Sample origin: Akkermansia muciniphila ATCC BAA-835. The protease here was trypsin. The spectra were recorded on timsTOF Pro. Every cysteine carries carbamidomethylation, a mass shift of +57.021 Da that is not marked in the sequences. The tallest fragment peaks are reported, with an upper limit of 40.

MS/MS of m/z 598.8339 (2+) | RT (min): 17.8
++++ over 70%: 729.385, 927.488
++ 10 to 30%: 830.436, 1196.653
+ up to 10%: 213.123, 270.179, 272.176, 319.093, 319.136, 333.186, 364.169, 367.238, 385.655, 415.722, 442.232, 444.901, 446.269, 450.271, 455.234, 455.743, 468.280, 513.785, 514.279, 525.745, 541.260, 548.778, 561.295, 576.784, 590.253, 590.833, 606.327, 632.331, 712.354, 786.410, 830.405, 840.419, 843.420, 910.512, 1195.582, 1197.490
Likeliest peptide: LGVPTPADLTGR
Assignment confidence: 0.99
Other contenders: n/a
Calculated mass: 1195.6561 Da | Precursor error: -2.4 ppm | Explained intensity: 85% | Backbone bonds with an ion: 8 of 11 | Protein: Putative PAS/PAC sensor protein (Amuc_1516, B2ULF0) | Location: 182-193 | Taxon: Akkermansia muciniphila
Interpreted peaks: y3 +TGR (333.186); y4 +L (446.269); y5 +D (561.295); y6 +A (632.331); y7 +P (729.385); y8 +T (830.436); y8^2 (415.722); y9 +P (927.488); y10^2 +V (513.785); b3 +LGV (270.179); b4 +P (367.238); b5 +T (468.280); y7-NH3 (712.354); y9-H2O^2 (455.234); y9-NH3^2 (455.743); b5-H2O (450.271); precursor (1196.653)